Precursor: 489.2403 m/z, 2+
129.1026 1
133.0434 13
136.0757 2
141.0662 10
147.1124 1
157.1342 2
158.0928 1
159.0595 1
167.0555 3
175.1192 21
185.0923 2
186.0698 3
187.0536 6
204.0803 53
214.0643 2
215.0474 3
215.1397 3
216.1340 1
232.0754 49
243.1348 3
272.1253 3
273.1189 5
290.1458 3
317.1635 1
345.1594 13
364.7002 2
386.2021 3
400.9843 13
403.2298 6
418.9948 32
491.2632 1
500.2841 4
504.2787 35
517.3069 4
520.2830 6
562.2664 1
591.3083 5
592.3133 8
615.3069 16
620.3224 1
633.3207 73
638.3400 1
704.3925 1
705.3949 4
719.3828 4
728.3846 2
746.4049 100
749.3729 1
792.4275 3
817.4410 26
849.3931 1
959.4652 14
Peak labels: y6+ (746.4049), y5+ (633.3207), a2+ (204.0803), b2+ (232.0754), y4+ (504.2787), y7+ (817.4410), y1+ (175.1192), y5-H2O+ (615.3069), b3+ (345.1594), a1+ (133.0434), y3+ (403.2298), y2-NH3+ (273.1189), y2+ (290.1458), int(IE) (243.1348), int(TL) (215.1397), y3-NH3+ (386.2021), b2-H2O+ (214.0643), y6-H2O++ (364.7002), y5++ (317.1635), y1-NH3+ (158.0928)
Possible sequences:
1. C[Carbamidomethyl]AIETLDR (99%)
Mods: carbamidomethylation on C1 | Chemical formula: C39H68N12O15S | Monoisotopic mass: 976.4648 Da | Bond coverage: 7 of 7 | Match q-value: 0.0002 | Protein's organism: Trichoplusia ni | Measured neutral mass: 976.466 Da | Order not shown by the fragments: none

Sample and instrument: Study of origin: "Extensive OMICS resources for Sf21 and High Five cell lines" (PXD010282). Organisms in this study: Spodoptera frugiperda and Trichoplusia ni. Sample conditions: strain: High Five; material: cells; extract: tryptic peptides, high pH reversed-phase prefractionated; method: MaxQuant Andromeda peak list, HCD FTMS. The digestion used trypsin. These are deconvoluted peaks, so an ion of higher charge, the precursor included, can appear at its 1+ m/z.